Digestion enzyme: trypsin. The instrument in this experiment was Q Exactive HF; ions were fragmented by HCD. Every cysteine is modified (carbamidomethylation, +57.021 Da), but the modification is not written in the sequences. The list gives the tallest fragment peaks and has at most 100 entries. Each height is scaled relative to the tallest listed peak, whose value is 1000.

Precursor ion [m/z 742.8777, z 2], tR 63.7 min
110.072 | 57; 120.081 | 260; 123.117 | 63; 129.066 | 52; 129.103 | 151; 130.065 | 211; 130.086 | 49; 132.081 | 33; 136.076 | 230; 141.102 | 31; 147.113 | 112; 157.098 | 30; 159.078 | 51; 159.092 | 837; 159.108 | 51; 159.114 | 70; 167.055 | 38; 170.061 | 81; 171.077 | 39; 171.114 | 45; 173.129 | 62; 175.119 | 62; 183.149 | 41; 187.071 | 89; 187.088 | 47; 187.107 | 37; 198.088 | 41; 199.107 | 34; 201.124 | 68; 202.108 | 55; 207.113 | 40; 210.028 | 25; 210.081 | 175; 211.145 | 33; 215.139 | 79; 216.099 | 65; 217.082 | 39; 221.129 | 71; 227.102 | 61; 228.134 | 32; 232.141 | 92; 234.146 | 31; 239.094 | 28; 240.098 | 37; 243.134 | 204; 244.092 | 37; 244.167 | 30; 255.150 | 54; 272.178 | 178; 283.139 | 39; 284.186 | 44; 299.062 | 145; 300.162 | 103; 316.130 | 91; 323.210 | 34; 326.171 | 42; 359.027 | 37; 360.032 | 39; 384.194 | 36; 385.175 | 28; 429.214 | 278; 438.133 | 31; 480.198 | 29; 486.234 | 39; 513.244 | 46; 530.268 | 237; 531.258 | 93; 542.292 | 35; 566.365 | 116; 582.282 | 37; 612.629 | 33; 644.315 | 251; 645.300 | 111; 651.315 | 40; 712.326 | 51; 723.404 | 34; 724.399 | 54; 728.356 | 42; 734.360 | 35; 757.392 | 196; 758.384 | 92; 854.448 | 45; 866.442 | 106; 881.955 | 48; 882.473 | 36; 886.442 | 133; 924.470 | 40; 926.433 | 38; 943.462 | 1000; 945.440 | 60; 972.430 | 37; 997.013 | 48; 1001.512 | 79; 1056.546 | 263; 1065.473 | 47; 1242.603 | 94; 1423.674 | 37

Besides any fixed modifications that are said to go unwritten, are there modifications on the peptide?
Negative.

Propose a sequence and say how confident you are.
LEWIGEINPSNGR
Est. probability: 99%
Other possibilities: none close

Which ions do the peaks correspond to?
943.462 y9 | 159.092 immonium W | 429.214 b3 | 1056.546 y10 | 644.315 y6 | 530.268 y5 | 243.134 b2 | 757.392 y7 | 886.442 y8 | 232.141 y2 | 316.130 internal-EW | 187.071 internal-GE | 215.139 a2 | 175.119 y1 | 159.078 internal-GE-CO | 513.244 y5-NH3 | 171.114 internal-IG | 728.356 b6 | 486.234 internal-EWIG | 926.433 y9-NH3 | 542.292 b4 | 734.360 p-NH3++ | 228.134 internal-IN

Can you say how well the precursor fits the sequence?
Error -0.7 ppm vs. calculated m/z 742.8782.

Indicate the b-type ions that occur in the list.
b2, b3, b4 and b6.